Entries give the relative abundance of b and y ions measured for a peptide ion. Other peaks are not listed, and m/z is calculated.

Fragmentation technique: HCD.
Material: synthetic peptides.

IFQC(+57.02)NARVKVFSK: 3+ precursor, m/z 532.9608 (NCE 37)
147.113; 41% "y1+"
234.145; 91% "y2+"
261.160; 19% "b2+"
381.213; 74% "y3+"
389.218; 2% "b3+"
467.795; 2% "y8++"
480.282; 25% "y4+"
495.253; 2% "b8++"
524.817; 4% "y9++"
604.832; 53% "y10++"
608.377; 5% "y5+"
668.861; 81% "y11++"
707.445; 3% "y6+"
725.885; 4% "b12++"
742.396; 100% "y12++"
863.546; 3% "y7+"
934.583; 4% "y8+"
989.499; 1% "b8+"
1048.626; 8% "y9+"
1208.657; 20% "y10+"

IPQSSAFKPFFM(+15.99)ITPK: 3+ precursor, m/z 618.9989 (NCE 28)
147.113; 8% "y1+"
211.144; 23% "b2+"
244.166; 71% "y2+"
303.170; 1% "y5++"
339.203; 8% "b3+"
345.213; 12% "y3+"
426.235; 6% "b4+"
458.297; 4% "y4+"
478.764; 2% "b9++"
498.765; 100% "y8++"
513.267; 2% "b5+"
552.298; 3% "b10++"
562.812; 16% "y9++"
584.304; 9% "b6+"
605.333; 8% "y5+"
625.832; 1% "b11++"
636.346; 7% "y10++"
671.865; 8% "y11++"
699.350; 5% "b12++"
715.381; 21% "y12++"
731.372; 12% "b7+"
752.401; 18% "y6+"
755.892; 2% "b13++"
758.897; 93% "y13++"
806.416; 5% "b14++"
822.926; 59% "y14++"
854.942; 1% "b15++"
859.467; 9% "b8+"
871.453; 66% "y15++"
899.470; 11% "y7+"
996.522; 65% "y8+"
1124.617; 4% "y9+"
1271.686; 1% "y10+"
1429.755; 1% "y12+"
1516.787; 2% "y13+"

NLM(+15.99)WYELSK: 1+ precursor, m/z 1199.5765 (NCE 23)
375.170; 28% "b3+"
476.271; 46% "y4+"
561.249; 23% "b4+"
639.335; 46% "y5+"
724.312; 37% "b5+"
825.414; 57% "y6+"
853.355; 100% "b6+"
966.439; 87% "b7+"
972.450; 32% "y7+"
1053.471; 64% "b8+"

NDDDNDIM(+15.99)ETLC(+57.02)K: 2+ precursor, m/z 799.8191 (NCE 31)
147.113; 26% "y1+"
230.077; 65% "b2+"
307.143; 100% "y2+"
345.104; 29% "b3+"
420.228; 38% "y3+"
460.131; 22% "b4+"
521.275; 50% "y4+"
574.174; 3% "b5+"
650.318; 39% "y5+"
689.201; 14% "b6+"
797.353; 69% "y6+"
802.285; 3% "b7+"
910.437; 32% "y7+"
1025.464; 22% "y8+"
1139.507; 13% "y9+"
1254.534; 11% "y10+"
1369.561; 11% "y11+"

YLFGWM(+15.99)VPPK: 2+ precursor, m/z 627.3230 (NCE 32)
147.113; 15% "y1+"
244.166; 11% "y2+"
277.155; 32% "b2+"
341.218; 100% "y3+"
387.204; 5% "y6++"
440.287; 5% "y4+"
489.249; 5% "y8++"
587.322; 8% "y5+"
773.401; 12% "y6+"
830.423; 35% "y7+"
977.491; 50% "y8+"
1090.575; 5% "y9+"

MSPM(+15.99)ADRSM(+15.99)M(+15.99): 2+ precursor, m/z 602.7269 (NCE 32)
166.053; 9% "y1+"
219.080; 6% "b2+"
313.089; 1% "y2+"
316.133; 2% "b3+"
445.164; 3% "y7++"
493.691; 100% "y8++"
537.207; 5% "y9++"
556.222; 4% "y4+"
671.249; 6% "y5+"
742.286; 23% "y6+"
889.321; 14% "y7+"
986.374; 8% "y8+"
1073.406; 2% "y9+"

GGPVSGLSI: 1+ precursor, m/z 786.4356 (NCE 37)
115.050; 1% "b2+"
132.102; 5% "y1+"
212.103; 100% "b3+"
219.134; 45% "y2+"
311.171; 16% "b4+"
332.218; 2% "y3+"
398.203; 18% "b5+"
455.225; 16% "b6+"
476.271; 2% "y5+"
568.309; 8% "b7+"
655.341; 2% "b8+"
672.393; 4% "y7+"

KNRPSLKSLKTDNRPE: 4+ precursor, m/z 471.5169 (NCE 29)
148.060; 3% "y1+"
200.127; 3% "b3++"
245.113; 10% "y2+"
348.711; 1% "b6++"
366.170; 14% "y6++"
384.912; 28% "b10+++"
396.551; 5% "y10+++"
399.246; 3% "b3+"
401.214; 2% "y3+"
412.759; 7% "b7++"
418.594; 11% "b11+++"
430.217; 9% "y7++"
456.937; 21% "b12+++"
463.256; 78% "y12+++"
486.759; 2% "y8++"
495.607; 3% "y13+++"
512.817; 28% "b9++"
515.257; 47% "y4+"
530.275; 25% "y9++"
546.985; 4% "b14+++"
547.641; 7% "y14+++"
576.864; 21% "b10++"
585.655; 100% "y15+++"
594.323; 14% "y10++"
630.284; 31% "y5+"
650.865; 2% "y11++"
696.415; 7% "b6+"
731.332; 43% "y6+"
742.907; 4% "y13++"
859.427; 5% "y7+"
1024.626; 2% "b9+"